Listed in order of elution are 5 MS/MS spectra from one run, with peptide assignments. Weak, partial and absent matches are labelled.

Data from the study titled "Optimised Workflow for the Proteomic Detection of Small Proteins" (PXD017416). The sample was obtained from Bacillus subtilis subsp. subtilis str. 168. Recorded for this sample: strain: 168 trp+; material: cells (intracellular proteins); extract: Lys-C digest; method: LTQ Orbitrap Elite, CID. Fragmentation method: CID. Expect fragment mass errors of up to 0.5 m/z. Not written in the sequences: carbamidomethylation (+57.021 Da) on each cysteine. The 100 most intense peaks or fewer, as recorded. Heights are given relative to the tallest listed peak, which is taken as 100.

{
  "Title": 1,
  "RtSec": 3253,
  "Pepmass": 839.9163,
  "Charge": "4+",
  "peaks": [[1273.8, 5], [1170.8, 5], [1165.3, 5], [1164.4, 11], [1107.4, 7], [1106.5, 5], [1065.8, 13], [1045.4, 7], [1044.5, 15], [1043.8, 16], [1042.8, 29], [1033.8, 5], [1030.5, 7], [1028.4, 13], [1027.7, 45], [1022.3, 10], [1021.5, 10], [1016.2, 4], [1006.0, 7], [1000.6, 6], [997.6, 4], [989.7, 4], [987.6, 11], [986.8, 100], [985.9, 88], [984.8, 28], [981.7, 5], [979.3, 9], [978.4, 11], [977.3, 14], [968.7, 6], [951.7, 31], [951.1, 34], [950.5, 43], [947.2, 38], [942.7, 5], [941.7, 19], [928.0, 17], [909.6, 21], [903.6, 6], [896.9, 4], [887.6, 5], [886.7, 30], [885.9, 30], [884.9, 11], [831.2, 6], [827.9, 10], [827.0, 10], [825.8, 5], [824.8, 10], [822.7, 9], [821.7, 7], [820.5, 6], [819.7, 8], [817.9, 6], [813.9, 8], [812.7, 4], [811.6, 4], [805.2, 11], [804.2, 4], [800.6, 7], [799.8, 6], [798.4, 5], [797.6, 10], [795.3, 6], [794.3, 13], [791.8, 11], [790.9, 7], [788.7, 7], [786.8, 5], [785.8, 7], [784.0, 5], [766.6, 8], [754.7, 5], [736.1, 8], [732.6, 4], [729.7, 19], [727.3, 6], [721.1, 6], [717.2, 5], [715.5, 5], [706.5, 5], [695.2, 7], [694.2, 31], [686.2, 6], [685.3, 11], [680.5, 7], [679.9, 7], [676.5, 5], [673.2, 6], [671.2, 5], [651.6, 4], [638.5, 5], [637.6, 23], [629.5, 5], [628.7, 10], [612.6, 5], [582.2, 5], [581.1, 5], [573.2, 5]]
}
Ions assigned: 1000.6 y8, 736.1 y12++, 885.9 y15++, 950.5 y16++, 985.9 y17++, 1042.8 y18++, 1164.4 y20++, 947.2 y24+++, 984.8 y25+++, 1027.7 y26+++, 1030.5 b8, 637.6 b10++, 694.2 b11++, 729.7 b12++ or b18+++
Sequence: YNQLLRIEDQLAETAQYHGINSFYN(deam)LNK
Confidence in the match: long shot
Other contenders: YNQLLRIEDQLAETAQYHGINSFYNLN(deam)K - long shot; YNQLLRIEDQLAETAQYHGIN(deam)SFYNLNK - long shot

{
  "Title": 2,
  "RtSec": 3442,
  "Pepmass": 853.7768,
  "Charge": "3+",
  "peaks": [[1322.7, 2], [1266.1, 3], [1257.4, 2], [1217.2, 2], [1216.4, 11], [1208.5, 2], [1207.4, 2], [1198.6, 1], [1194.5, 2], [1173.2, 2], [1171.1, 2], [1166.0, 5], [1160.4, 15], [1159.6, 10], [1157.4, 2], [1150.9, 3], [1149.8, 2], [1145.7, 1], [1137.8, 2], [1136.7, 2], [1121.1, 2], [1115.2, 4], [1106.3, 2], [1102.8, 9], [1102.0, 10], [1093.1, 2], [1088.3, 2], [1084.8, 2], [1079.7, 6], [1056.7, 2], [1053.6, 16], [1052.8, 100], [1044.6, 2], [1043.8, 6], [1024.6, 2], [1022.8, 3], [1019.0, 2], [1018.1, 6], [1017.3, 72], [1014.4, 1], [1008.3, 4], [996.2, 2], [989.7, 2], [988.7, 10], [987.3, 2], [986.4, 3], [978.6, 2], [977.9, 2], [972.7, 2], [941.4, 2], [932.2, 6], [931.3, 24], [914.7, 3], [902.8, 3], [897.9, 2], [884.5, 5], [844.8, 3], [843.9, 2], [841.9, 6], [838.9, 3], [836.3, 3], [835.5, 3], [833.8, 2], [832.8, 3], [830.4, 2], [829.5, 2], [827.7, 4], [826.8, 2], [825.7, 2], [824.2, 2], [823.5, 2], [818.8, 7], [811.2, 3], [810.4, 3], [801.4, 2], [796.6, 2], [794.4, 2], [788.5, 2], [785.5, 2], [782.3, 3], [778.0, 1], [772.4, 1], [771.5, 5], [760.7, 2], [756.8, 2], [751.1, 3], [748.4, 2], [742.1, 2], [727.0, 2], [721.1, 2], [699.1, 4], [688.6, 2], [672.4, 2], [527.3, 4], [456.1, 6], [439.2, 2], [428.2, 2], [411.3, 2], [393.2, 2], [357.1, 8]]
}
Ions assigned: 751.1 y14++, 931.3 y18++, 988.7 y19++, 1017.3 y20++, 1052.8 y21++, 1102.0 y22++, 1159.6 y23++, 1216.4 y24++, 357.1 b3, 456.1 b4, 527.3 b5, 941.4 b10-NH3
Sequence: (+26)-TNDVAGDGTTTATVLAQAMIREGLK
Confidence in the match: very likely
Residues whose order the peaks leave open: G8-T11, A12-K25

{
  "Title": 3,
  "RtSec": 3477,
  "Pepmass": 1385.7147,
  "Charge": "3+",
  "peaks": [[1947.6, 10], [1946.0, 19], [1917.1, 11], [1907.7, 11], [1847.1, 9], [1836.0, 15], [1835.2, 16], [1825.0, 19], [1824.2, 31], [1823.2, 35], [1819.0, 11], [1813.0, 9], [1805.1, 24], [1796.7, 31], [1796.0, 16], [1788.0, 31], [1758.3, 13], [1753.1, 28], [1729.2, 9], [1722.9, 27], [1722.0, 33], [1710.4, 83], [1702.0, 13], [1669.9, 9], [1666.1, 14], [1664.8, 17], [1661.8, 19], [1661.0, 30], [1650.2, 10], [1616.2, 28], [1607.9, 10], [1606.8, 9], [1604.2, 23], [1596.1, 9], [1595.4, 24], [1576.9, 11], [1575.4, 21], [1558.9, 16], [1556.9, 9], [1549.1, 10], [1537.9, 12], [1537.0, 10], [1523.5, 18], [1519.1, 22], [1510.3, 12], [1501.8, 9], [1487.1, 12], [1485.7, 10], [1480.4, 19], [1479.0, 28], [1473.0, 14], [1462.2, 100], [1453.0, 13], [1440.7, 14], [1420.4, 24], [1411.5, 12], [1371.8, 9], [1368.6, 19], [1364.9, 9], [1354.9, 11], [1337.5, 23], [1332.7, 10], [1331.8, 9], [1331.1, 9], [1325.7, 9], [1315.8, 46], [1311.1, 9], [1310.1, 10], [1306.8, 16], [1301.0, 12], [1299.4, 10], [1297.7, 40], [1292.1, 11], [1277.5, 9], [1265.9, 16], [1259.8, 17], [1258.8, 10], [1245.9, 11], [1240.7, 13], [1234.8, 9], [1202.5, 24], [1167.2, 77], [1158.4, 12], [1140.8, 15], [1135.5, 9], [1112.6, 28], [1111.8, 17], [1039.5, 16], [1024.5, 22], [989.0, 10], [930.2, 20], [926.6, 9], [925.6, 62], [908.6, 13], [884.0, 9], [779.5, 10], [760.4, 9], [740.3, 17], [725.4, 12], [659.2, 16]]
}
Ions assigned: 925.6 y8, 1024.5 y9, 1111.8 y10, 1258.8 y11, 1315.8 y12, 1479.0 y13, 1607.9 y14, 1836.0 y16, 1167.2 y21++, 1310.1 y25++, 1462.2 y27++, 1661.0 y31++, 1710.4 y32++, 1796.7 y34++, 1946.0 y37++, 1537.0 b14, 1664.8 b16, 1823.2 b18, 989.0 b20++, 1240.7 y11-H2O, 1819.0 y16-NH3, 1371.8 b13-H2O, 1297.7 y37+++ or y12-H2O, 926.6 y8 13C, 1537.9 b14 13C, 1824.2 b18 13C
Sequence: YTGLEGDVLGIDRFGASAPGETIIN(deam)EYGFSVPNVVNRVK
Confidence in the match: very likely
Formula: C186H288N48O60 | Residues whose order the peaks leave open: Y1-T2, G3-E5, G6-D7, L9-D12, R13-F14, G15-A16, S17-A18, P19-G20, E21-I23, I24-N25, P32-K39

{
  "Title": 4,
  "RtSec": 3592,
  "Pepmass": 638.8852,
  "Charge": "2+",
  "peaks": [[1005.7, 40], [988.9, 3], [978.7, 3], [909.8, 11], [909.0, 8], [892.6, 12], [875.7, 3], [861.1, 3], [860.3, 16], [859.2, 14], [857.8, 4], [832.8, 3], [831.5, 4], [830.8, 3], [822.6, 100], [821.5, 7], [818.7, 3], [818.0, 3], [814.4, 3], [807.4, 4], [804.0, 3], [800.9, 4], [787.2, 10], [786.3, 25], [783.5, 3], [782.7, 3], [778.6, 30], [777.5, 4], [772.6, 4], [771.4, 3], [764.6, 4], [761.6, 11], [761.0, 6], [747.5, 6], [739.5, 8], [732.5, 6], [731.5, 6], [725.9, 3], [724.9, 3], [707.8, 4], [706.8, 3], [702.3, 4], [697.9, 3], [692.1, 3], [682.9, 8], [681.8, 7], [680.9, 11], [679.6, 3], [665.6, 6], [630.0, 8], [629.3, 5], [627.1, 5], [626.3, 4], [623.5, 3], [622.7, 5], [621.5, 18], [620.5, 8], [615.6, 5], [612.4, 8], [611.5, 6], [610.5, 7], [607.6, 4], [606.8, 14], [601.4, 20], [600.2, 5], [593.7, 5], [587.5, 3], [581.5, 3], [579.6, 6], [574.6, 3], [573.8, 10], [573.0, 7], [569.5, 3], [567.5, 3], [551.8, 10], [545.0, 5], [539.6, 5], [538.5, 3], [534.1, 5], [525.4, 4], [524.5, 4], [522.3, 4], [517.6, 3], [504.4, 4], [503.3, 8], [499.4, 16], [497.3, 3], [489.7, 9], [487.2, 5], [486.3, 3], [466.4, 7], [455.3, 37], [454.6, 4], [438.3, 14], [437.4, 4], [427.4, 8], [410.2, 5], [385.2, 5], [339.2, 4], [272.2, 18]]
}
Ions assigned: 272.2 y3, 385.2 y4, 499.4 y5, 612.4 y6, 822.6 y8, 455.3 b5, 778.6 b8, 892.6 b9, 1005.7 b10, 437.4 b5-H2O, 438.3 b5-NH3, 761.6 b8-NH3, 427.4 a5
Sequence: VGNALPLINIPVG
Confidence in the match: near certain
Formula: C59H101N15O16 | Residues whose order the peaks leave open: V1-L5, P6-L7, P11-G13

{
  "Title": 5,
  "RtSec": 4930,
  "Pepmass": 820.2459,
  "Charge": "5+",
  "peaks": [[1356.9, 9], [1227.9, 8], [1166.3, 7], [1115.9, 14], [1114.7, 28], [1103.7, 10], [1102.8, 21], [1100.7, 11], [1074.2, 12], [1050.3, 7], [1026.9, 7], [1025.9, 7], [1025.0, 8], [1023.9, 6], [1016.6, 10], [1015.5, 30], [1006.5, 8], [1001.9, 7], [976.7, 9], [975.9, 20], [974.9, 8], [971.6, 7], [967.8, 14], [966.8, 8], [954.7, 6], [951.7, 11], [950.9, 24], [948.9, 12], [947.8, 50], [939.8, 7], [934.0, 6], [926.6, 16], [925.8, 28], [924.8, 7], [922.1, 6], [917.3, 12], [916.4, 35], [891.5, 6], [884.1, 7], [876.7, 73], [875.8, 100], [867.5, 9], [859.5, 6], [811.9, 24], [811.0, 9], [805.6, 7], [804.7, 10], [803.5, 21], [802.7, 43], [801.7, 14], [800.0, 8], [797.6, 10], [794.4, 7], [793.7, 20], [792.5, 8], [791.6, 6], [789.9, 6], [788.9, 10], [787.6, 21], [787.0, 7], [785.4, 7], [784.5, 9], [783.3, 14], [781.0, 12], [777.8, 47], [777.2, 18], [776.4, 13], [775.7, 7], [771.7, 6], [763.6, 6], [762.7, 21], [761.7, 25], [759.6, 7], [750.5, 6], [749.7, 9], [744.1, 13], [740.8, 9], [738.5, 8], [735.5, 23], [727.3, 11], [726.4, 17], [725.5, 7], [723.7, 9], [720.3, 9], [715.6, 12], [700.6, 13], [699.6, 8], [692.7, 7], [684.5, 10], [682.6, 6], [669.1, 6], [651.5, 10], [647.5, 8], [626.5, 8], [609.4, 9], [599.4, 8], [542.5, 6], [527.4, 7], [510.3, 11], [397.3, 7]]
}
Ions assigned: 527.4 y4, 626.5 y5, 725.5 y6, 726.4 y13++, 875.8 y16++, 1102.8 y21++, 397.3 b4, 684.5 b7, 1074.2 b22++, 609.4 y5-NH3, 1015.5 b21-H2O++, 947.8 b19++ or y27-H2O+++
Sequence: ALIVTADANEAVALSARNIPGVTVVEAN(deam)GINVLDVVNHEK
Confidence in the match: likely
Other contenders: ALIVTADANEAVALSARNIPGVTVVEANGIN(deam)VLDVVNHEK - long shot